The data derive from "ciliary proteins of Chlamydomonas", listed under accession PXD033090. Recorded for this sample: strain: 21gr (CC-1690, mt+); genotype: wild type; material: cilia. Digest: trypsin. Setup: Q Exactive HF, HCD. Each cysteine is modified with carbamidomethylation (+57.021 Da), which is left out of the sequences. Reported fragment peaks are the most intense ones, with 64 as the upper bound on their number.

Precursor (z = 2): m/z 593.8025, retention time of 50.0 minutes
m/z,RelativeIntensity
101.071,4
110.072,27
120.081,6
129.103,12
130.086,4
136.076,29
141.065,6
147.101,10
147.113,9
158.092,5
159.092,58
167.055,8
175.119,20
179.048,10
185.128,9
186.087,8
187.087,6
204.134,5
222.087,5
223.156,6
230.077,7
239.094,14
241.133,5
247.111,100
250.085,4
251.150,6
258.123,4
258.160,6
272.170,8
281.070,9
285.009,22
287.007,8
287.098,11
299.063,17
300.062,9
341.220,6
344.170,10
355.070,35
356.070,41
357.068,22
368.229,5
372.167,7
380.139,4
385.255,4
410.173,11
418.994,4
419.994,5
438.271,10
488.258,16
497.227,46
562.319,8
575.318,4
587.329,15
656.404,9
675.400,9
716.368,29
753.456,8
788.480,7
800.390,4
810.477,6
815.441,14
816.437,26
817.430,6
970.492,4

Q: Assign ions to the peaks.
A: 159.092 -> Imm-W; 716.368 -> y7; 175.119 -> y1; 488.258 -> y5; 587.329 -> y6; 815.441 -> y8; 344.170 -> a4; 186.087 -> b3; 372.167 -> b4; 158.092 -> a3

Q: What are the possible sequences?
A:
  GGAWVEVGNAAR (confidence 0.99)

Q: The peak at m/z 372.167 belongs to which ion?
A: The annotation at m/z 372.167 is b4, which stands for the first 4 residues (GGAW), charge 1+.

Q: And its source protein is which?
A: Cilia- and flagella-associated protein 54 (CFAP54, A8J666), residues 1469 to 1480; it is shared, with other genes numbering 1.

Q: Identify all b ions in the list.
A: b3 and b4.

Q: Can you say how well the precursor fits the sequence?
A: Theoretical m/z = 593.8018, thus error = +1.2 ppm.